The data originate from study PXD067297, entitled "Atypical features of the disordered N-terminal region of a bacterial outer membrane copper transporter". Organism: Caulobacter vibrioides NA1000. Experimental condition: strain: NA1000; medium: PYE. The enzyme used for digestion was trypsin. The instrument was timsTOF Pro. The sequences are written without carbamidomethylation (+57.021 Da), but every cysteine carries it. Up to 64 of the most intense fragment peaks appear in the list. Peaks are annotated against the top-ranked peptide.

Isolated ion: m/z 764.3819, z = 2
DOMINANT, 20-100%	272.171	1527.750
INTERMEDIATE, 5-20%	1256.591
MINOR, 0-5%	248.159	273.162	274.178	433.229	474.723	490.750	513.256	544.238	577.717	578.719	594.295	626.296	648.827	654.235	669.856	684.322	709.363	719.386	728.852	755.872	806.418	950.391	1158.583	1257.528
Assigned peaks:
* 272.171 = y2
* 709.363 = y6
* 433.229 = y7++
* 490.750 = y8++
* 1256.591 = b11
* 594.295 = y5-H2O
* 755.872 = precursor-NH3++
* 1527.750 = precursor
Peptide: GLFTEDRPQPDPR, 90%
Mods: none
Elemental formula: C66H102N20O22
Monoisotopic mass: 1526.7478 Da
Mass error: +1.0 ppm
Bond coverage: 4 of 12
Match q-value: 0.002
Protein: Single-stranded-DNA-specific exonuclease RecJ (recJ, A0A0H3C6L4)
Precursor neutral mass: 1526.749 Da
Order not shown by the fragments: G1-E5, P8-D11, P12-R13